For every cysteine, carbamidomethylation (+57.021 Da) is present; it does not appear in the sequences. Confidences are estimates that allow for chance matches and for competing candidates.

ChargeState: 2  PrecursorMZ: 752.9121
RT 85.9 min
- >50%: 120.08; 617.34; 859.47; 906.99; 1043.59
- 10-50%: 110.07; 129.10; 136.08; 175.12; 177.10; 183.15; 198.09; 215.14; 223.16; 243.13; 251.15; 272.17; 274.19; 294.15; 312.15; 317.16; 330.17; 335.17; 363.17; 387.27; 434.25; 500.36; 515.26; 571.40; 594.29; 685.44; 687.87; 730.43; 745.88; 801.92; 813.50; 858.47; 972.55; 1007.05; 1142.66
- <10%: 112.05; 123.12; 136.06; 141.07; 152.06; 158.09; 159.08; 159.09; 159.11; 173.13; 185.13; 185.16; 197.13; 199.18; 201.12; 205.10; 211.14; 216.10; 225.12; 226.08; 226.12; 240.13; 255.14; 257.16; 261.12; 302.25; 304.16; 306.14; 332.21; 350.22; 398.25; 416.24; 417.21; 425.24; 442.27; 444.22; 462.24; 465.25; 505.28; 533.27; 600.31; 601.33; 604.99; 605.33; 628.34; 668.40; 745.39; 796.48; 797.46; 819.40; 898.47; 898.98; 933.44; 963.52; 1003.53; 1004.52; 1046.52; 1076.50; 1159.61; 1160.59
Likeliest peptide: GTGFVAIEIPFTPR
Confidence: 99%
Close rivals: -
Modifications: none; Chemical formula: C71H109N17O19; Precursor mass error: +0.7 ppm; Share of listed intensity explained: 41%; Taxon: Ectocarpus siliculosus; Measured neutral mass: 1503.810 Da
Ion assignments: imm F = 120.08; b2-H2O = 141.07; y1-NH3 = 158.09; b2 = 159.08; y1 = 175.12; b3-H2O = 198.09; b3 = 216.10; y2-NH3 = 255.14; y2 = 272.17; internal GFV = 304.16; internal TGF = 306.14; a4 = 335.17; b4 = 363.17; b5-H2O = 444.22; b5 = 462.24; a6 = 505.28; b6-H2O = 515.26; b6 = 533.27; y5-NH3 = 600.31; y5 = 617.34; b7-H2O = 628.34; y6 = 730.43; y7 = 859.47; y8 = 972.55; y9 = 1043.59; y10 = 1142.66

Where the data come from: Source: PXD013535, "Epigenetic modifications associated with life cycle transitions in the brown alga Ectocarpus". Sample: Ectocarpus siliculosus. Experimental condition: strain: Ec32; material: histones from isolated nuclei; extract: acid-extracted histones, SDS-PAGE gel band, protease digest. The peptides come from proteins digested with trypsin. Instrument: Q Exactive HF-X (fragmentation by HCD).